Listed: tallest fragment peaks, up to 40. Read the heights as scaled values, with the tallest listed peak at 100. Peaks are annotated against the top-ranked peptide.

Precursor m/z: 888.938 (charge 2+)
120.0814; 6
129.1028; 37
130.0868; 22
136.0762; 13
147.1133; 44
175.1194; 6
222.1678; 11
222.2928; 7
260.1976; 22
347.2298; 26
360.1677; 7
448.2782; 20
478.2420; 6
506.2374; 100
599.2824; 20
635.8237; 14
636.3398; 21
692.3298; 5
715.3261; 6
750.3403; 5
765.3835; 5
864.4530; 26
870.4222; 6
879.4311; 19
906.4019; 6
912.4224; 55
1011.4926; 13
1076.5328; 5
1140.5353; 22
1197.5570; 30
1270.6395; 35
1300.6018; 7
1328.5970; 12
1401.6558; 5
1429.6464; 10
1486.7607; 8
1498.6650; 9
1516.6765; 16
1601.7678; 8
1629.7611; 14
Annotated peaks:
y1-H2O 129.1028
y1-NH3 130.0868
imm(Y) 136.0762
y1 147.1133
y2 260.1976
y3 347.2298
y4 448.2782
y12++ 635.8237
y6 636.3398
b14-H2O++ 750.3403
y7 765.3835
y8 864.4530
y10 1076.5328
y12 1270.6395
Suggested sequence: (+43.01)-SYGRPPPDVEGMTSLK - 0.90
Formula: C76H121N21O26S
Share of listed intensity explained: 42%
Bonds covered: 9 of 15
From protein: Serine/arginine-rich splicing factor 2 (SRSF2, Q01130)
Taxon: Homo sapiens
Neutral mass: 1775.861 Da
Stretches of unproven order: S1-R4, P7-D8, G11-M12

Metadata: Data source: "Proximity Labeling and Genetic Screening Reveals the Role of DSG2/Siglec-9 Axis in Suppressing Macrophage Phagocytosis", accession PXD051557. Source species: Homo sapiens. Experimental condition: strain: A375 melanoma cell line; material: cells; extract: streptavidin enrichment of biotinylated proteins. The digestion used trypsin. Which instrument and fragmentation? Q Exactive and HCD.